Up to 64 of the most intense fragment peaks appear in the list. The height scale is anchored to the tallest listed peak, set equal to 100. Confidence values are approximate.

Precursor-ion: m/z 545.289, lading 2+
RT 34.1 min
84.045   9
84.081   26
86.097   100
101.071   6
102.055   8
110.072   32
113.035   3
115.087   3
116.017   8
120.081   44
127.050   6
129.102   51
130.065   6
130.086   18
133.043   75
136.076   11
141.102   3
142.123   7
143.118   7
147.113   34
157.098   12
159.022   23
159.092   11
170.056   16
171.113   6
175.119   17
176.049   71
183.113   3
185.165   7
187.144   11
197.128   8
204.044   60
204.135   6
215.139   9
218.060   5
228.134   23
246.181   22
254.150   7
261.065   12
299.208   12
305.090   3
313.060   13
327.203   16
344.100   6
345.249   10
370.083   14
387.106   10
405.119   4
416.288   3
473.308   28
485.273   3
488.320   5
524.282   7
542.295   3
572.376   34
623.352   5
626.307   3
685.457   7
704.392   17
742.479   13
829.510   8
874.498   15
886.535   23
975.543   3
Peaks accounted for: 84.081 immonium K-17; 86.097 immonium L/I; 129.102 y1-18; 130.086 y1-17; 133.043 immonium C(cam); 143.118 internal-GI-28; 147.113 y1; 157.098 internal-VG; 171.113 internal-GI; 176.049 a1; 204.044 b1; 228.134 internal-VGA; 246.181 y2; 261.065 b2; 327.203 internal-GIVG; 345.249 y3; 387.106 b4-18; 405.119 b4; 416.288 y4; 473.308 y5; 572.376 y6; 685.457 y7; 742.479 y8; 829.510 y9; 886.535 y10
Candidate: [Carbamyl]-C[Carbamidomethyl]GSGIVGAVVK
Confidence: 99%
Mods: carbamylation on the N-terminus and carbamidomethylation on C1
Calculated monoisotopic mass: 1088.5648 Da
Cleavages seen: 10 of 10
From protein: PDZ and LIM domain protein 3 (PDLIM3, Q53GG5)
Taxon: Homo sapiens

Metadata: The sample under study is from Homo sapiens. enzyme=trypsin. Fragment ions were generated by HCD.